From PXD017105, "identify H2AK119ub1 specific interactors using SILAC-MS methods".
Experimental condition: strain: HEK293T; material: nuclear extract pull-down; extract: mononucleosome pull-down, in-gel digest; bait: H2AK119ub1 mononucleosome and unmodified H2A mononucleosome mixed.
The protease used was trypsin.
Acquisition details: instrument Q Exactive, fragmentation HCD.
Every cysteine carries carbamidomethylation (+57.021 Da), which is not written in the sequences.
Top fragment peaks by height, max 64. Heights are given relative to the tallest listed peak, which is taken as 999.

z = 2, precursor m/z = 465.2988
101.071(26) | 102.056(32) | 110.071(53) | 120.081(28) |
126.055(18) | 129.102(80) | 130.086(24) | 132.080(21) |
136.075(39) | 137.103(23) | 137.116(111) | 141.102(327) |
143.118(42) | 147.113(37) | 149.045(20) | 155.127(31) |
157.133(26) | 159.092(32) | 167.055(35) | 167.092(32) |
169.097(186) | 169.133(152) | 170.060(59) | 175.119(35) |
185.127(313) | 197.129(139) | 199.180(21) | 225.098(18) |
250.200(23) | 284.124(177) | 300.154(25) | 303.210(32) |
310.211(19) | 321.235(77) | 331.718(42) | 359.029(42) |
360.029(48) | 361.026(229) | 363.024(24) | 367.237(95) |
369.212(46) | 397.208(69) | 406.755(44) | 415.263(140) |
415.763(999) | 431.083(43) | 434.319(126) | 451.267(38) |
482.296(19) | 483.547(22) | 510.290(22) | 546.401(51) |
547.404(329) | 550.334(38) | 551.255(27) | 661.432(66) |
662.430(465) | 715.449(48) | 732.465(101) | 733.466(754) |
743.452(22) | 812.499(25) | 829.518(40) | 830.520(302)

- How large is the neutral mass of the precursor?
  928.583 Da = 2 × (m/z − 1.00728).

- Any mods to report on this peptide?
  Yes. The peptide carries the following: a heavy SILAC label on K7 and a heavy SILAC label on R8.

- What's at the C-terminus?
  Arginine, symbol R.

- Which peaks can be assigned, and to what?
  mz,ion
185.127,y1 +R(+10)
321.235,y2 +K(+8)
434.319,y3 +L
547.404,y4 +L
662.430,y5 +D
331.718,y5^2
733.466,y6 +A
367.237,y6^2
830.520,y7 +P
415.763,y7^2
197.129,b2 +VP
406.755,y7-H2O^2
169.133,a2
141.102,PA-CO internal
169.097,PA internal
250.200,LK(+8) internal
284.124,PAD internal
300.154,ADL internal
397.208,PADL internal
510.290,PADLL internal

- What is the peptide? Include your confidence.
  VPADLLK(+8)R(+10)
Match confidence: very high
Close rivals: n/a

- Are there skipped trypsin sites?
  No, none.

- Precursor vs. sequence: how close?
  The expected m/z is 465.2985, making the error +0.6 ppm.

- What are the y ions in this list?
  y1, y2, y3, y4, y5, y6 and y7.

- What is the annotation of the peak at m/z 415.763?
  mz=415.763; ion=y7^2; description=the last 7 residues (PADLLKR), charge 2+